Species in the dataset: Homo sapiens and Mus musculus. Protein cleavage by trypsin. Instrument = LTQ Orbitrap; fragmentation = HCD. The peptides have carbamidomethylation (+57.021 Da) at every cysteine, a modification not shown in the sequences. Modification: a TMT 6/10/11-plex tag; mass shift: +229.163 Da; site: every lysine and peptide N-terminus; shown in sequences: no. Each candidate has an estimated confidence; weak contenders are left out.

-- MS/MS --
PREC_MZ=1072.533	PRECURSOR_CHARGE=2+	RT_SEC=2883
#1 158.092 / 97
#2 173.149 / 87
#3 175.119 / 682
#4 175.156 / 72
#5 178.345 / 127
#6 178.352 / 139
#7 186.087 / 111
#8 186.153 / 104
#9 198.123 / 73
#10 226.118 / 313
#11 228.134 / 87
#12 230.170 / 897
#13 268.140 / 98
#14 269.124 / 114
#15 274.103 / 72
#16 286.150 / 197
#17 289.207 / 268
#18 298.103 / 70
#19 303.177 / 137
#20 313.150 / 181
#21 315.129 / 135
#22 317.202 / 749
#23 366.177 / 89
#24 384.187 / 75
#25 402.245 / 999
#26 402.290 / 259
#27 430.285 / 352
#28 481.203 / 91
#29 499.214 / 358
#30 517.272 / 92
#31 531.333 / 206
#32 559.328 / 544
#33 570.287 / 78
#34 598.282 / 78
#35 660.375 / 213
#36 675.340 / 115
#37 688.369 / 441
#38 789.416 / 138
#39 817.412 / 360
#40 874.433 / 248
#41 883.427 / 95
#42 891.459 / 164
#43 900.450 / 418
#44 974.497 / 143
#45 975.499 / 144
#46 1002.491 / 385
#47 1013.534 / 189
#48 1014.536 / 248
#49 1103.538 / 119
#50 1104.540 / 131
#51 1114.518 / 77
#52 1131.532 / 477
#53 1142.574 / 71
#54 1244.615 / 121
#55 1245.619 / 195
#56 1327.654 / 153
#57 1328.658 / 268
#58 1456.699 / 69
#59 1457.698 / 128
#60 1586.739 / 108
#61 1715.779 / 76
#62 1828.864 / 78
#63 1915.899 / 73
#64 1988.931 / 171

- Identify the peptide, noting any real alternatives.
  SLEEEGQELPQSADVQR
Conf.: confident

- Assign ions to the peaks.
  y3 402.245 | whole tag 230.170 | b1 317.202 | y1 175.119 | b3 559.328 | b8 1131.532 | b4 688.369 | y8 900.450 | b7 1002.491 | b5 817.412 | int. PQSAD 499.214 | b2 430.285 | int. PQ 226.118 | a1 289.207 | a2 402.290 | b6 874.433 | a4 660.375 | a3 531.333 | y2-NH3 286.150 | y9 1013.534 | int. PQS 313.150 | y12 1327.654 | a7 M+1 975.499 | a7 974.497 | a5 789.416 | y2 303.177 | int. EGQ 315.129 | a8 M+1 1104.540 | b9 1244.615 | a8 1103.538 | y6 675.340 | int. GQ 186.087 | y1-NH3 158.092 | y8-NH3 883.427 | y4 517.272 | int. VQ 228.134 | int. PQSADV 598.282 | int. PQSA 384.187 | int. PQ-CO 198.123 | int. SAD 274.103 | y10 1142.574 | y13 1456.699